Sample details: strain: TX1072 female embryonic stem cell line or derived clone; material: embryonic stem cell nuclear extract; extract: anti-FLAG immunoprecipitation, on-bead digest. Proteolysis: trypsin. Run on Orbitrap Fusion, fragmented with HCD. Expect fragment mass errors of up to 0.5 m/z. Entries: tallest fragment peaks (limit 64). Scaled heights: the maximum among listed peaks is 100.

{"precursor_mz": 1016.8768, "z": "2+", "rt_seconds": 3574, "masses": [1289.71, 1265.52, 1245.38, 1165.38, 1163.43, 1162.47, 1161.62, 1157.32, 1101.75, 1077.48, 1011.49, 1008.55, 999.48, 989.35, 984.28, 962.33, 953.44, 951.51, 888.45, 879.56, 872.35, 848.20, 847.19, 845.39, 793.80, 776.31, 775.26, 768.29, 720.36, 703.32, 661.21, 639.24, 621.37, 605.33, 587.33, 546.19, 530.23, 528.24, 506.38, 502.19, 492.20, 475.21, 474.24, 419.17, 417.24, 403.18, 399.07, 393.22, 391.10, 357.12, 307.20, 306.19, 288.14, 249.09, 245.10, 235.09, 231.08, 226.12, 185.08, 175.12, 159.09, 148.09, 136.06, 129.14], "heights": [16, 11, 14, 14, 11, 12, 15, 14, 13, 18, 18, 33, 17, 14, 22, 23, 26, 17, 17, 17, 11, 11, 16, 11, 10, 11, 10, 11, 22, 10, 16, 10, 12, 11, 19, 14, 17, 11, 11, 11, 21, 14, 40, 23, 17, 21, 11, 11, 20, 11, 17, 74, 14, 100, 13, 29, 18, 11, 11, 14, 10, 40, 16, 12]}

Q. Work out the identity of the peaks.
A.
148.09,y1
231.08,y2-H2O
235.09,b2
249.09,y2
288.14,b3-H2O
306.19,b3
419.17,b4
506.38,b5
587.33,b6-H2O
605.33,b6
639.24,y6
720.36,b7
768.29,y7
888.45,b9-H2O
1265.52,b12

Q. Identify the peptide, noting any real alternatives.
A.
1. YAALSVDGEDEDEGDDCTE - 99%

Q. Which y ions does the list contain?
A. y1, y2, y6 and y7.

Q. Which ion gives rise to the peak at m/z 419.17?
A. That peak, m/z 419.17, is b4: the first 4 residues (YAAL), charge 1+.

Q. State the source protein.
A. Eukaryotic translation initiation factor 4B (Eif4b, Q8BGD9), residues 593 to 611.